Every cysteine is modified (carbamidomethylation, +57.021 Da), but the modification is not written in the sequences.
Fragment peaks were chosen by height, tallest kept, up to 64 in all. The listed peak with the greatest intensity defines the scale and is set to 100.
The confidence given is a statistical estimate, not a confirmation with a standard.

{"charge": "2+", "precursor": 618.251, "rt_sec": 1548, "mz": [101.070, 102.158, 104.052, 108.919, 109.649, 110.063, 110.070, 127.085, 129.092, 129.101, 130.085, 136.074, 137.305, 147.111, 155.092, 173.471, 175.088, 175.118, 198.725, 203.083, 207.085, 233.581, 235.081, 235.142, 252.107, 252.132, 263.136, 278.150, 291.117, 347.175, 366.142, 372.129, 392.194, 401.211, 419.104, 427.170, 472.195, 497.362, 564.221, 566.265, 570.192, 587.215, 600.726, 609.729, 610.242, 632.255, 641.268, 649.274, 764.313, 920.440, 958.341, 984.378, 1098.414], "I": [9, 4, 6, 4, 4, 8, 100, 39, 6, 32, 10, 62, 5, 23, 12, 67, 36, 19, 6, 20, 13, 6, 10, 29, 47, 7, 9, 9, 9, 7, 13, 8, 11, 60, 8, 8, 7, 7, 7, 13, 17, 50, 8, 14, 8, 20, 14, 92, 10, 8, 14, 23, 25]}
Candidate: HNGYDPCNMK (99%)
Modified residues: only the fixed ones
Elemental formula: C50H74N16O17S2
Theoretical neutral mass: 1234.4859 Da
Bond coverage: 7 of 9
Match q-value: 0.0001
Neutral mass: 1234.487 Da
Peaks accounted for:
immonium M 104.05
immonium H 110.07
y1-H2O 129.10
y1-NH3 130.09
immonium Y 136.07
y1 147.11
b2-NH3 235.08
b2 252.11
y2 278.15
b3-H2O 291.12
int. PCN 372.13
y3 392.19
b4 472.20
b5-NH3 570.19
b5 587.22
precursor-NH3^2+ 609.73
y5-NH3 632.26
y5 649.27
y6 764.31
b8 958.34
y8 984.38
y9 1098.41

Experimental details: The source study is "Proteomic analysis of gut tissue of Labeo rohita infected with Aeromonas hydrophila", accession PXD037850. Sample organism: Labeo rohita. Conditions of this sample: material: intestine tissue; treatment: vehicle (PBS injection); time: 48 hours post infection. Proteins were proteolysed with trypsin. Instrument: Orbitrap Fusion, HCD.